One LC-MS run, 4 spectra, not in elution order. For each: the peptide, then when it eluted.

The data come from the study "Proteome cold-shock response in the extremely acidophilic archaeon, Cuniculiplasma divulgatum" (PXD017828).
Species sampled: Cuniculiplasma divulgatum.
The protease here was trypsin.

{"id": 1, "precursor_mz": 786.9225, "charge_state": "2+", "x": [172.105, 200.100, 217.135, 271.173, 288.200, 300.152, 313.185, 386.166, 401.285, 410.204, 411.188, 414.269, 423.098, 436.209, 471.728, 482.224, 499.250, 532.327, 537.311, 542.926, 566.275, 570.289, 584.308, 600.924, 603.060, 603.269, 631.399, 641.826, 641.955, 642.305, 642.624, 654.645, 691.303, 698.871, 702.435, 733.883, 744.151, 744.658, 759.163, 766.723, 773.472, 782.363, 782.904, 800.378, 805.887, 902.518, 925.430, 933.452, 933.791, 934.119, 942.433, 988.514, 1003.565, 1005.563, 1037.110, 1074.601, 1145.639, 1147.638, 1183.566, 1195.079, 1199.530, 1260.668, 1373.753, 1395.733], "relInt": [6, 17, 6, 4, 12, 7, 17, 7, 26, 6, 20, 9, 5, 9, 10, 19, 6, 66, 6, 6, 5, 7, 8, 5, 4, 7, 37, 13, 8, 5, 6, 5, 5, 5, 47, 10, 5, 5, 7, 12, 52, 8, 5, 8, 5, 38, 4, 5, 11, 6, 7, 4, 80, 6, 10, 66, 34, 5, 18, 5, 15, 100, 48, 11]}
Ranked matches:
1. QAIDAATEAAVMILR (0.99)
Interpreted peaks: 172.105 -> a2+ | 200.100 -> b2+ | 271.173 -> y2-NH3+ | 288.200 -> y2+ | 313.185 -> b3+ | 401.285 -> y3+ | 410.204 -> b4-H2O+ | 411.188 -> b4-NH3+ | 482.224 -> b5-NH3+ | 499.250 -> b5+ | 532.327 -> y4+ | 570.289 -> b6+ | 631.399 -> y5+ | 702.435 -> y6+ | 773.472 -> y7+ | 782.363 -> b8-H2O+ | 800.378 -> b8+ | 902.518 -> y8+ | 925.430 -> b10-NH3+ | 1003.565 -> y9+ | 1074.601 -> y10+ | 1145.639 -> y11+ | 1260.668 -> y12+ | 1373.753 -> y13+
Retention time: 70.4 min

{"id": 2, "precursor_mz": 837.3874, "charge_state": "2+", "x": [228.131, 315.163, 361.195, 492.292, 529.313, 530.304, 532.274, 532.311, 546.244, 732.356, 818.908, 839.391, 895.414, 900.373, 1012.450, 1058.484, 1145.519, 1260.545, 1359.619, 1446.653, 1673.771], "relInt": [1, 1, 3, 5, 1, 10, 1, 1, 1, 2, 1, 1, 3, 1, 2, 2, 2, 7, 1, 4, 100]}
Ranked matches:
1. INSVDSYYEADLER (0.99)
Interpreted peaks: 228.131 -> b2+ | 315.163 -> b3+ | 532.274 -> y4+ | 732.356 -> y6+ | 895.414 -> y7+ | 1058.484 -> y8+ | 1145.519 -> y9+ | 1260.545 -> y10+ | 1359.619 -> y11+ | 1446.653 -> y12+ | 1673.771 -> prec+
Retention time: 53.0 min

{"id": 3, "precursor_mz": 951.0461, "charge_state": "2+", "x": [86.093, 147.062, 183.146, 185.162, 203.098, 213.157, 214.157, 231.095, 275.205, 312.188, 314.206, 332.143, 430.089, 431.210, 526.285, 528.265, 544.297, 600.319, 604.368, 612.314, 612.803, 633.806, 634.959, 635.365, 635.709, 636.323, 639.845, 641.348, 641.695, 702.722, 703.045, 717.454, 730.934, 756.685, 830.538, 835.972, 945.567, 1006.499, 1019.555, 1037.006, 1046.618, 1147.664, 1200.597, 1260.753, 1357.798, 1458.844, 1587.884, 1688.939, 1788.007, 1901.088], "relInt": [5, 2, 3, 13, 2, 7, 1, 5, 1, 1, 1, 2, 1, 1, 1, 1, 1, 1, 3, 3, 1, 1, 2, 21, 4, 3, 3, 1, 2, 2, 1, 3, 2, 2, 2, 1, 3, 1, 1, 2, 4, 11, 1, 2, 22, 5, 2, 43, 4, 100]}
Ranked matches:
1. IVTETPITTDLLSEIKK (0.99)
Interpreted peaks: 185.162 -> a2+ | 213.157 -> b2+ | 275.205 -> y2+ | 314.206 -> b3+ | 332.143 -> internal-TET | 526.285 -> b5-H2O+ | 528.265 -> internal-PITTD | 544.297 -> b5+ | 604.368 -> y5+ | 641.348 -> b6+ | 717.454 -> y6+ | 830.538 -> y7+ | 835.972 -> y15-H2O++ | 945.567 -> y8+ | 1046.618 -> y9+ | 1147.664 -> y10+ | 1260.753 -> y11+ | 1357.798 -> y12+ | 1458.844 -> y13+ | 1587.884 -> y14+ | 1688.939 -> y15+ | 1788.007 -> y16+ | 1901.088 -> prec+
Retention time: 65.4 min

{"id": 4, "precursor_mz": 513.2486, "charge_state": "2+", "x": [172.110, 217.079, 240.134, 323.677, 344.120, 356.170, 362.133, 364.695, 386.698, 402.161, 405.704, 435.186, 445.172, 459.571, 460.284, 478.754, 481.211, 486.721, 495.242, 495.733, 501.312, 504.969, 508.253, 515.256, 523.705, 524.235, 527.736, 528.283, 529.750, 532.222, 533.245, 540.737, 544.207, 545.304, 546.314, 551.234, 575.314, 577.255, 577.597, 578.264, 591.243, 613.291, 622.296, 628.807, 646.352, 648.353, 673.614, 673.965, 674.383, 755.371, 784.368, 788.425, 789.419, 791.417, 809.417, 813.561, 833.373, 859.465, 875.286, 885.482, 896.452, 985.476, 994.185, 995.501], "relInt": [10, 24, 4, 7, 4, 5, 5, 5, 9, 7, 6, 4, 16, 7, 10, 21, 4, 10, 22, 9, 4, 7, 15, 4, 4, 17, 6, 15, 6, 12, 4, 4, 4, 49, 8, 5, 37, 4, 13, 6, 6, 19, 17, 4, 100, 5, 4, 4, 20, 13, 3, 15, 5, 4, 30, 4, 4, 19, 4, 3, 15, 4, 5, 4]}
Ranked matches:
1. ESYTQIER (0.98)
Interpreted peaks: 217.079 -> b2+ | 323.677 -> y5++ | 362.133 -> b3-H2O+ | 528.283 -> y4-NH3+ | 545.304 -> y4+ | 591.243 -> b5-H2O+ | 646.352 -> y5+ | 791.417 -> y6-H2O+ | 809.417 -> y6+ | 833.373 -> b7-H2O+ | 896.452 -> y7+
Retention time: 37.9 min